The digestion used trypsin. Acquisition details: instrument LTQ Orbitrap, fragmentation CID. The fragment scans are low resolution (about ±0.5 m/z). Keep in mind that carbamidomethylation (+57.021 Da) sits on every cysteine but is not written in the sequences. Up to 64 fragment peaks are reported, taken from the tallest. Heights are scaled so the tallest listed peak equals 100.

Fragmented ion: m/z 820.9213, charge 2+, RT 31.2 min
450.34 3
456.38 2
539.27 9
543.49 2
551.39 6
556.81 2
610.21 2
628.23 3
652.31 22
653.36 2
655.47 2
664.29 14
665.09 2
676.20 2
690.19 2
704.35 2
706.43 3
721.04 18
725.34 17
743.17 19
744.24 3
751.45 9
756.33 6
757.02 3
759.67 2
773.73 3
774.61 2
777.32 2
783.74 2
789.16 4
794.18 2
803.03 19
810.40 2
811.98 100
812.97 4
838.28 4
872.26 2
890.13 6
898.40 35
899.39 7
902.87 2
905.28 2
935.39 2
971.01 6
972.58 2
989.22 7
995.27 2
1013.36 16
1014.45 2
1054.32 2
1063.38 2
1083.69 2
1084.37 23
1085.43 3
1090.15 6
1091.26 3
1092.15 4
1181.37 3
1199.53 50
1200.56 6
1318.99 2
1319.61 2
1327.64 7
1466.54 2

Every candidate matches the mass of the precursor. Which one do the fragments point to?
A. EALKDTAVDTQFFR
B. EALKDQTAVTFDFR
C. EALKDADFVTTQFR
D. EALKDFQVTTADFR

Candidate C.

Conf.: 0.99
Annotation: {"811.98": "precursor-H2O^2", "1199.53": "y10", "898.40": "y7", "1084.37": "y9", "652.31": "y5", "743.17": "b7", "721.04": "y12^2", "725.34": "b7-H2O", "1013.36": "y8", "664.29": "y11^2", "539.27": "b5-H2O", "751.45": "y6", "1327.64": "y11", "989.22": "b9", "899.39": "y7 iso1", "551.39": "y4", "890.13": "b8", "756.33": "y13^2", "1200.56": "y10 iso1", "744.24": "b7 iso1", "1181.37": "y10-H2O", "1085.43": "y9 iso1", "628.23": "b6", "653.36": "y5 iso1", "1014.45": "y8 iso1", "610.21": "b6-H2O"}